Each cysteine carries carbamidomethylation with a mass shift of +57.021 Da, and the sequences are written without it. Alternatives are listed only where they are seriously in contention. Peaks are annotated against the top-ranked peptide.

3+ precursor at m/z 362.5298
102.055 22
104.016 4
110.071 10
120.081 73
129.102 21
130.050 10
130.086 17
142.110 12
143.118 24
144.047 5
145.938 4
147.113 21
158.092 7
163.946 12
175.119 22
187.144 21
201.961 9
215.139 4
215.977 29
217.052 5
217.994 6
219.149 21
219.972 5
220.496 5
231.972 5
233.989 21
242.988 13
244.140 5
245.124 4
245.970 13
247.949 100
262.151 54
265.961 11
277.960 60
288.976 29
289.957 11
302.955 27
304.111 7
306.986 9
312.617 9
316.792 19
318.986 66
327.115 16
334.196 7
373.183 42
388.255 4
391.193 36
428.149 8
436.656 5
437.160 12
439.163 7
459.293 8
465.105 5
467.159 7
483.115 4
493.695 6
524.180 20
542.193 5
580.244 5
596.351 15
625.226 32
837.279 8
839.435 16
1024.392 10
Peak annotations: [(147.11, "y1"), (388.26, "y4"), (459.29, "y5"), (596.35, "y6"), (334.20, "y7++"), (839.44, "y9"), (129.10, "y1-H2O"), (130.09, "y1-NH3"), (219.15, "a2"), (110.07, "immonium H"), (120.08, "immonium F")]
Possible peptides:
* FVGDAHAAGLK (confidence 0.99)
Mods: none; Calculated mass: 1084.5665 Da; Bonds covered: 6 of 10; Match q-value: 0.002; Order not fixed by the main ion series: F1-V2, G3-D4, A8-L10

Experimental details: Enzyme used for proteolysis: trypsin. The peak lists were processed by MaxQuant, which moves fragments of known charge to their 1+ m/z.